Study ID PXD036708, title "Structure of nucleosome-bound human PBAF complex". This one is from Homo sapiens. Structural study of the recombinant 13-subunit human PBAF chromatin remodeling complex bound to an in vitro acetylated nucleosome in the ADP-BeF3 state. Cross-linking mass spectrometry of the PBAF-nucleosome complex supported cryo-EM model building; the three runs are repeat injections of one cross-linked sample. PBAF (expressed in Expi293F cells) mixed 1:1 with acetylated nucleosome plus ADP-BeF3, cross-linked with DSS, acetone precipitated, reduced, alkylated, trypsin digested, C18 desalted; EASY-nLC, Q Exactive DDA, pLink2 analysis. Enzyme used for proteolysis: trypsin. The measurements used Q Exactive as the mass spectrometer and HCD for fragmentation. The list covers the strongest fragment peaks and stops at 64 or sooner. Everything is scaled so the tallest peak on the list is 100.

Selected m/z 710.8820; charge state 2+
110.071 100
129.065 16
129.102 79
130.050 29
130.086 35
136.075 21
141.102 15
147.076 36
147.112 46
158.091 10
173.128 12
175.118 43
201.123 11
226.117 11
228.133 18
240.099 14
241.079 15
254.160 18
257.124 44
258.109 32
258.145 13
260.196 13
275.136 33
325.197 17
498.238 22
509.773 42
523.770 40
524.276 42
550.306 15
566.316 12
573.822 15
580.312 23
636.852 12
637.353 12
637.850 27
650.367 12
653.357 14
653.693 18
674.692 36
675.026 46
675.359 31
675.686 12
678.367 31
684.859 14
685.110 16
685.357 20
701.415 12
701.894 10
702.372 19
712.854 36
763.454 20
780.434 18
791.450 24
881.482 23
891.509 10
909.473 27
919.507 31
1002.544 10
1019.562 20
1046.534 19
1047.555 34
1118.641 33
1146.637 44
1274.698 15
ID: RPAPQQIQQVQQ 99%
Chemical formula: C60H101N21O19
Monoisotopic mass: 1419.7583 Da
Precursor error: -6.2 ppm
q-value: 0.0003
Protein's organism: Homo sapiens
Precursor neutral mass: 1419.749 Da
Specificity: one end was not made by the enzyme
Order taken from the database: R1-P2, P4-Q5
Ion assignments:
y1-H2O+	129.065
y1-NH3+	130.050
y1+	147.076
b2+	254.160
y2-H2O+	257.124
y2-NH3+	258.109
y2+	275.136
b3+	325.197
b5+	550.306
b10++	573.822
b11++	637.850
a6+	650.367
b6+	678.367
prec-NH3++	702.372
a7+	763.454
b7+	791.450
a8+	891.509
b8+	919.507
b9+	1047.555
a10+	1118.641
b10+	1146.637
b11+	1274.698